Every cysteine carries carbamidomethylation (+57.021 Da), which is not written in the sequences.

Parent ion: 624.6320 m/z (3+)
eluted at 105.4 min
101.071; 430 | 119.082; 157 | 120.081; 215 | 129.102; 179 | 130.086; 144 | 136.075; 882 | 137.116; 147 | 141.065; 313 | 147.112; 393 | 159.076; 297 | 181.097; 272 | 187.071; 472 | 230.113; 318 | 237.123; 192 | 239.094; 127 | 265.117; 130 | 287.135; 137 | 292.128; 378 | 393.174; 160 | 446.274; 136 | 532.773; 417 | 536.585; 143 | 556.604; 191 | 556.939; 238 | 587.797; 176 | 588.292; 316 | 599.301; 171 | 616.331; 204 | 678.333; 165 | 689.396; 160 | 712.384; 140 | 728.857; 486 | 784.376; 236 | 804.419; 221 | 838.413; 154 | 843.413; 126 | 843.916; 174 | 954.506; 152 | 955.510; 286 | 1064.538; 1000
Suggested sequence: ADTQTYQPYN(deam)KDWIK (prob. 99%)
Mods: deamidation on N10 | Chemical formula: C85H122N20O28 | Bond coverage: 8 of 14 | Species: Homo sapiens | Neutral mass: 1870.874 Da | Stretches of unproven order: A1-D2, T3-Q4, Y6-Q7, P8-Y9, K11-D12, W13-I14
Fragment assignments: 147.112 -> y1 | 446.274 -> y3 | 689.396 -> y5 | 804.419 -> y6 | 1064.538 -> y8 | 532.773 -> y8(2+) | 678.333 -> y10(2+) | 728.857 -> y11(2+) | 843.413 -> y13(2+) | 187.071 -> b2 | 129.102 -> y1-H2O | 130.086 -> y1-NH3 | 587.797 -> y9-H2O(2+) | 588.292 -> y9-NH3(2+) | 784.376 -> y12-NH3(2+) | 159.076 -> a2 | 230.113 -> int. TQ | 237.123 -> int. TY-CO | 265.117 -> int. TY | 292.128 -> int. YQ | 393.174 -> int. QTY | 101.071 -> imm Q | 136.075 -> imm Y | 843.916 -> y13(2+)+i

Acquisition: The biological material was derived from Homo sapiens. Tissue lysates mixed with a heavy-labelled super-SILAC cell line mix, digested, mostly fractionated (e.g. into several fractions per sample) or run single-shot; LC-MS/MS on a Q Exactive. Proteolysis was carried out with trypsin. Frag. method: HCD.